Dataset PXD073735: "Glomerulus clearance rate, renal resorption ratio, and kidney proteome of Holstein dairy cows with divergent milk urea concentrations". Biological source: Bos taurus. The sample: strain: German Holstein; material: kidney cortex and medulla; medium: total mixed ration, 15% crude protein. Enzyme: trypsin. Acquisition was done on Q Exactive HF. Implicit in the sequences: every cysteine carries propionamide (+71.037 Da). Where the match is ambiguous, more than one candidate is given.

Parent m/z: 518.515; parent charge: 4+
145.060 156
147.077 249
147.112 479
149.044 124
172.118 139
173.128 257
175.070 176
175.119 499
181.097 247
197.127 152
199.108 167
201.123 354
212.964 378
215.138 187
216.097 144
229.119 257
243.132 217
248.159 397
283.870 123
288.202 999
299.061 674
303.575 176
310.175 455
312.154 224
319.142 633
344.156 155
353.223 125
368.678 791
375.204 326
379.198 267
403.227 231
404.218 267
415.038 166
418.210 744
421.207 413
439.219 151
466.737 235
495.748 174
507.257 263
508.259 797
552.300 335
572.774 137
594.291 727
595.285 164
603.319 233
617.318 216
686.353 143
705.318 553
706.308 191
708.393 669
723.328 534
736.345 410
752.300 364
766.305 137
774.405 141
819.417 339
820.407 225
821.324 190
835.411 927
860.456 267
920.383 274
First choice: NRHNDVVPTMAQGVLEYK
Conf.: 0.50
Other possibilities: NRHNDVVPTMAQGVIEYK (0.50)
The sequence fits with Ile and with Leu.
Neutral mass: 2070.031 Da
Fragment assignments under the best match: 147.112 [y(1)] | 310.175 [y(2)] | 439.219 [y(3)] | 552.300 [y(4)] | 708.393 [y(6)] | 319.142 [b(5)²⁺] | 736.345 [b(6)] | 368.678 [b(6)²⁺] | 835.411 [b(7)] | 418.210 [b(7)²⁺] | 466.737 [b(8)²⁺] | 147.077 [y(2)-NH3²⁺] | 421.207 [y(3)-H2O] | 819.417 [y(7)-NH3] | 508.259 [b(9)-H2O²⁺]